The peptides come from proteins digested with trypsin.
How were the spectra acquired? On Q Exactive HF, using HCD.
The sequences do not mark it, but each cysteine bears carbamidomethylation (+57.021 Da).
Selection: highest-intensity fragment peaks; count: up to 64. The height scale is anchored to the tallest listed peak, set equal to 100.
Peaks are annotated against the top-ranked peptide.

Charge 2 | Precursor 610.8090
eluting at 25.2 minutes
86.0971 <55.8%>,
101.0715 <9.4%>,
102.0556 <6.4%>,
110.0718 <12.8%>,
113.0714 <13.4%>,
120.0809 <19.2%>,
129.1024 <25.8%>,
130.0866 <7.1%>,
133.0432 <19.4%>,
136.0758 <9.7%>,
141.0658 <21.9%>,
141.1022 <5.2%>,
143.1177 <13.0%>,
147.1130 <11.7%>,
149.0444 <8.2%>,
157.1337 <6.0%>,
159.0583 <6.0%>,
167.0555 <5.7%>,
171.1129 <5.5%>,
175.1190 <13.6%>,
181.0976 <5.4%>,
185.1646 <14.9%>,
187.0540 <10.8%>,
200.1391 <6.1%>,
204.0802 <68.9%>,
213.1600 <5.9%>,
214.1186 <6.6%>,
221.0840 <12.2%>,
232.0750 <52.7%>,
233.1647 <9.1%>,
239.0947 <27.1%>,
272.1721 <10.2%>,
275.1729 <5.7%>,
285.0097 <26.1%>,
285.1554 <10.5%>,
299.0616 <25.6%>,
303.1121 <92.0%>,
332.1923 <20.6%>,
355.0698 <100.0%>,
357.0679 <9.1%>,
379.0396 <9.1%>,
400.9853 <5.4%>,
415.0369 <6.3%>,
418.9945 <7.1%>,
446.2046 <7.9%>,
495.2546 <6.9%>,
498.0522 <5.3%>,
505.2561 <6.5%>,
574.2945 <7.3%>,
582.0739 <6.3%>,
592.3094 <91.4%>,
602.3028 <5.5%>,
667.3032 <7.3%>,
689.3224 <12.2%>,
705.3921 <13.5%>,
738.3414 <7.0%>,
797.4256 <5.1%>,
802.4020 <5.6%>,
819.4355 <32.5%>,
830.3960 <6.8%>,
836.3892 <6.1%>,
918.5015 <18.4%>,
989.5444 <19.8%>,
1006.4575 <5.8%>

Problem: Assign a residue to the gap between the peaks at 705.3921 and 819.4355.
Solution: Gap: 114.0434 | Match: asparagine (N) | Residue mass: 114.0429

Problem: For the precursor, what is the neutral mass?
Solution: 1219.603 Da = 2 × (m/z − 1.00728).

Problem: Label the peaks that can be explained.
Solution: 147.1130 [y1+ +K]; 275.1729 [y3+ +GA]; 332.1923 [y4+ +G]; 495.2546 [y5+ +Y]; 592.3094 [y6+ +P]; 705.3921 [y7+ +L]; 819.4355 [y8+ +N]; 918.5015 [y9+ +V]; 989.5444 [y10+ +A]; 232.0750 [b2+ +CA]; 303.1121 [b3+ +A]; 129.1024 [y1-H2O+]; 130.0866 [y1-NH3+]; 200.1391 [y2-H2O+]; 802.4020 [y8-NH3+]; 133.0432 [a1+]; 204.0802 [a2+]; 143.1177 [internal-AV-CO]; 171.1129 [internal-AV]; 214.1186 [internal-VN]; 285.1554 [internal-AVN]; 446.2046 [internal-PYGGA]; 86.0971 [immonium L/I]; 136.0758 [immonium Y]

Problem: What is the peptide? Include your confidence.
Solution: CAAVNLPYGGAK
Reliability: 0.99

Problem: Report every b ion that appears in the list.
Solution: b2 and b3.

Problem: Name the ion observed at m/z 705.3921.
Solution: Peak at m/z 705.3921, assigned y7+: the last 7 residues (LPYGGAK), charge 1+.

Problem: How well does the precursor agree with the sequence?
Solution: Calculation gives m/z 610.8082, hence an error of +1.2 ppm.

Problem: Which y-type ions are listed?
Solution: y1, y3, y4, y5, y6, y7, y8, y9 and y10.